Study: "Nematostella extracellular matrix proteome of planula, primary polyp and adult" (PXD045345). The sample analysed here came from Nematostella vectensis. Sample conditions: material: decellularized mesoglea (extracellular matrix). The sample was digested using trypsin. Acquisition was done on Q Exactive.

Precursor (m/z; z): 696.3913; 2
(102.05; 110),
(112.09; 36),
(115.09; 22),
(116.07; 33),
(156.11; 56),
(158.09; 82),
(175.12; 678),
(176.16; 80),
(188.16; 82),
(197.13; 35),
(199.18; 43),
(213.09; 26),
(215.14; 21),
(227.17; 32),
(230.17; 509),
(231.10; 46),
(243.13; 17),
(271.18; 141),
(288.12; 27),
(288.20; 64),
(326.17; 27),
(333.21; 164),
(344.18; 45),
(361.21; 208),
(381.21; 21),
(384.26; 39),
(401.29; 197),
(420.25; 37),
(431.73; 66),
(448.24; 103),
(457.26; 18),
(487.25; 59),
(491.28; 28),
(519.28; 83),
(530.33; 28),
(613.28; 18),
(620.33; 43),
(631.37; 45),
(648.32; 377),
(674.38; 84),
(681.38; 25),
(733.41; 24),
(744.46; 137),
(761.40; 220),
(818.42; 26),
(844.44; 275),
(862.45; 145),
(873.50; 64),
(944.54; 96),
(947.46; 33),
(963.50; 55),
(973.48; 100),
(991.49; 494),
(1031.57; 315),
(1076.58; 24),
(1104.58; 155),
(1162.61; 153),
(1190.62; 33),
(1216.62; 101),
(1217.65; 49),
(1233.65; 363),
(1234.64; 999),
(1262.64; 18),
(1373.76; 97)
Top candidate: [+229.1629]-MSAEITEIIR
Est. probability: 99%
Modifications: a TMT 6/10/11-plex tag on the N-terminus | Chemical formula: C57[13C]4H107N14[15N]O19S | Calculated monoisotopic mass: 1390.7693 Da | Precursor mass error: -0.9 ppm | Intensity explained: 70% | Backbone bonds with an ion: 9 of 9 | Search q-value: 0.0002 | Protein: Vinculin (NEMVEDRAFT_v1g245872, A7SKI3) | Protein's organism: Nematostella vectensis
Ions assigned: y1 175.12; y2 288.20; y3 401.29; y4 530.33; y5 631.37; y6 744.46; y7 873.50; y8 944.54; y9 1031.57; b1 361.21; b2 448.24; b3 519.28; b4 648.32; b5 761.40; b6 862.45; b7 991.49; b8 1104.58; b9 1217.65; y1-NH3 158.09; y2-NH3 271.18; y3-NH3 384.26; b6-H2O 844.44; b7-H2O 973.48; a1 333.21; a2 420.25; a3 491.28; a4 620.33; a5 733.41; a7 963.50; a8 1076.58; internal IT-H2O 197.13; internal II-CO 199.18; internal TE-H2O 213.09; internal IT 215.14; internal II 227.17; internal TE 231.10; internal EI 243.13; internal SAE 288.12; internal EIT-H2O 326.17; internal EIT 344.18; internal ITEI 457.26; imm E 102.05; imm R-NH3 112.09; whole tag 230.17